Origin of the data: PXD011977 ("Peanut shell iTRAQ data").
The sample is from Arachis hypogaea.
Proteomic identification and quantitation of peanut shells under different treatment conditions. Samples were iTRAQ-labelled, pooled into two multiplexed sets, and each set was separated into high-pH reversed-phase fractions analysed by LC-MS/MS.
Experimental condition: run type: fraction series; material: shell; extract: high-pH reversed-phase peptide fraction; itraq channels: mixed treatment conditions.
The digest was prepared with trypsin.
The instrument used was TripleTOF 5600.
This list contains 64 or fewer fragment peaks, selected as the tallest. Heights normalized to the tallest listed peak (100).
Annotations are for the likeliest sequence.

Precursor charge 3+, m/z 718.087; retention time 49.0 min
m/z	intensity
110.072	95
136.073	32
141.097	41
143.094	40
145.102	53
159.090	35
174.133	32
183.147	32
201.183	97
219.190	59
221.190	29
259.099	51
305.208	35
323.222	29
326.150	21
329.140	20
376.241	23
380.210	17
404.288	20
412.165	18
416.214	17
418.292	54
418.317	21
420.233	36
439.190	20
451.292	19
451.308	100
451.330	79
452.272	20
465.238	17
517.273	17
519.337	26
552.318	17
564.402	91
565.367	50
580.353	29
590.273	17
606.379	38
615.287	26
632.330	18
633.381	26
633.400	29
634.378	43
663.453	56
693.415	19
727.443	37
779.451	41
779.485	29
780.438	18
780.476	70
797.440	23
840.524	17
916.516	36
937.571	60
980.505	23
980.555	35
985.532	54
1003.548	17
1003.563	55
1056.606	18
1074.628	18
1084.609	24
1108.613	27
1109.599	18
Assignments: 110.07 = immonium H, 937.57 = y(5), 985.53 = b(6)-H2O, 565.37 = b(2), 779.45 = b(4), 727.44 = y(3), 916.52 = b(5), 580.35 = y(2), 1084.61 = b(7)-H2O, 840.52 = y(4), 1003.55 = b(6)
Leading candidate: [+304.2054]-FLVDHSVLPLFEK[+304.2054] (secure, 98%)
Formula: C89[13C]14H162N22[15N]2O25; Matched intensity: 20%; Backbone bonds with an ion: 8 of 12